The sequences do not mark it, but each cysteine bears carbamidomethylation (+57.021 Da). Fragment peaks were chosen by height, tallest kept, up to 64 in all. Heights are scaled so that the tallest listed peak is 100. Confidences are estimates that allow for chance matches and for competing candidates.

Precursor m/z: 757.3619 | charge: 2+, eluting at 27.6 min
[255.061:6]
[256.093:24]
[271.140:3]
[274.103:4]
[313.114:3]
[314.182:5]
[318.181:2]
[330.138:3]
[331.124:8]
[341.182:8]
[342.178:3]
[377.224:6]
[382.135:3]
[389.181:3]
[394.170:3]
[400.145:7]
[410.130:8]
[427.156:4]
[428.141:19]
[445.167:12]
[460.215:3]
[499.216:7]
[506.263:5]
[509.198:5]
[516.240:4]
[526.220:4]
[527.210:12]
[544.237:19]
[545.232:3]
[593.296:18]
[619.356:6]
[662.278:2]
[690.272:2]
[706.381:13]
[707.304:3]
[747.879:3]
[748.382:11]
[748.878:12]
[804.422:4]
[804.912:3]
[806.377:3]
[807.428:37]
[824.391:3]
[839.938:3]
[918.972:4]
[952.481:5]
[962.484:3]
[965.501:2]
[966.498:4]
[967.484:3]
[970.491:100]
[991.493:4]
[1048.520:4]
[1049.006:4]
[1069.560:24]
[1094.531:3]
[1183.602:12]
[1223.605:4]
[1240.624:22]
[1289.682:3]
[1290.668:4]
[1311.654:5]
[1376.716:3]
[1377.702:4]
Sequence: DSAGNVYTLSEMVK
ID confidence: 0.99
Competing matches: n/a
Modified residues: none
Monoisotopic mass: 1512.7130 Da
Cleavages seen: 10 of 13
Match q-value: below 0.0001
From protein: thioredoxin-dependent peroxiredoxin (MXAN_6310, Q1CYT8)
Order not fixed by the main ion series: D1-S2, M12-K14
Peaks accounted for:
[255.061:6] = none
[256.093:24] = b3-H2O
[271.140:3] = int(GNV)
[274.103:4] = b3
[313.114:3] = b4-H2O
[314.182:5] = none
[318.181:2] = none
[330.138:3] = int(SAGN)
[331.124:8] = b4
[341.182:8] = none
[342.178:3] = int(AGNV)
[377.224:6] = y3
[382.135:3] = none
[389.181:3] = none
[394.170:3] = none
[400.145:7] = none
[410.130:8] = none
[427.156:4] = b5-H2O
[428.141:19] = b5-NH3
[445.167:12] = b5
[460.215:3] = none
[499.216:7] = none
[506.263:5] = y4
[509.198:5] = none
[516.240:4] = a6
[526.220:4] = none
[527.210:12] = b6-NH3
[544.237:19] = b6
[545.232:3] = none
[593.296:18] = y5
[619.356:6] = none
[662.278:2] = none
[690.272:2] = b7-NH3
[706.381:13] = y6
[707.304:3] = b7
[747.879:3] = none
[748.382:11] = none
[748.878:12] = none
[804.422:4] = none
[804.912:3] = none
[806.377:3] = none
[807.428:37] = y7
[824.391:3] = none
[839.938:3] = none
[918.972:4] = none
[952.481:5] = y8-H2O
[962.484:3] = none
[965.501:2] = none
[966.498:4] = none
[967.484:3] = none
[970.491:100] = y8
[991.493:4] = none
[1048.520:4] = none
[1049.006:4] = none
[1069.560:24] = y9
[1094.531:3] = none
[1183.602:12] = y10
[1223.605:4] = y11-NH3
[1240.624:22] = y11
[1289.682:3] = none
[1290.668:4] = none
[1311.654:5] = y12
[1376.716:3] = none
[1377.702:4] = none

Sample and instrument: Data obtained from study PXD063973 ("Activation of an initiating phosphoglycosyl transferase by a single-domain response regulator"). The sample material stems from Myxococcus xanthus DK 1622. Sample details: strain: DK1622 background; material: cells. Peptides were produced with trypsin as the protease. Instrument: Orbitrap Exploris 480; fragmentation: HCD.